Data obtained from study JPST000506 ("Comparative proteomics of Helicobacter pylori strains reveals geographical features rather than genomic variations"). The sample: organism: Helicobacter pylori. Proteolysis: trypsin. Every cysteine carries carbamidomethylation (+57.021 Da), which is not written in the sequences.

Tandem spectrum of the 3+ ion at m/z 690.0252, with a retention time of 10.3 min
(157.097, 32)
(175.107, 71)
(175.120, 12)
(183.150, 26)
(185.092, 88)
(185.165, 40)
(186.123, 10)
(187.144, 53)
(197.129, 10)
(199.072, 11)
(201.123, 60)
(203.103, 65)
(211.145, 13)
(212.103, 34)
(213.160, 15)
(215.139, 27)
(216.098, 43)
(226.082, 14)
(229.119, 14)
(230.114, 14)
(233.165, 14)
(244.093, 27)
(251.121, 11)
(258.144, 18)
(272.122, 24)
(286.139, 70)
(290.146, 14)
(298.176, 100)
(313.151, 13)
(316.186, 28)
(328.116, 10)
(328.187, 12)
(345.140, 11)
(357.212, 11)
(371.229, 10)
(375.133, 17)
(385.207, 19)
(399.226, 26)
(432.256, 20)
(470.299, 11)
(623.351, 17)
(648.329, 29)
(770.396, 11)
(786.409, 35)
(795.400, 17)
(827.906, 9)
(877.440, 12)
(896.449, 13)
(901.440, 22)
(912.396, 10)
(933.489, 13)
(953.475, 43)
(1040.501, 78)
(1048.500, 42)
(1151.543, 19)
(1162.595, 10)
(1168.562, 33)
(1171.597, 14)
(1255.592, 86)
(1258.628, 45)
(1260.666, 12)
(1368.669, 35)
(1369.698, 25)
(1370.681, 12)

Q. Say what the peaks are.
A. 432.256 = y3, 648.329 = y5, 795.400 = y6, 896.449 = y7, 953.475 = y8, 1040.501 = y9, 1168.562 = y10, 1255.592 = y11, 1368.669 = y12, 933.489 = y17²⁺, 203.103 = b2, 316.186 = b3, 258.144 = y2-H2O, 1151.543 = y10-NH3, 185.092 = b2-H2O, 298.176 = b3-H2O, 175.107 = a2, 185.165 = internal LV-CO, 187.144 = internal TL-CO, 197.129 = internal TL-H2O, 201.123 = internal LS, 213.160 = internal LV, 215.139 = internal TL, 216.098 = internal SQ, 272.122 = internal VDG, 286.139 = internal DGL, 328.187 = internal LVD, 371.229 = internal GLLS, 385.207 = internal LVDG, 399.226 = internal DGLL

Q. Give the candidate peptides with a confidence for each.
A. TTLVDGLLSQSGTFSEREK (0.99)

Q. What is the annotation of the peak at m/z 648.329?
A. The annotation at m/z 648.329 is y5, which stands for the last 5 residues (SEREK), charge 1+.

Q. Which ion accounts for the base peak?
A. The ion observed at m/z 298.176 is b3-H2O. It represents the first 3 residues (TTL), charge 1+ after loss of water.

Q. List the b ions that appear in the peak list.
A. b2 and b3.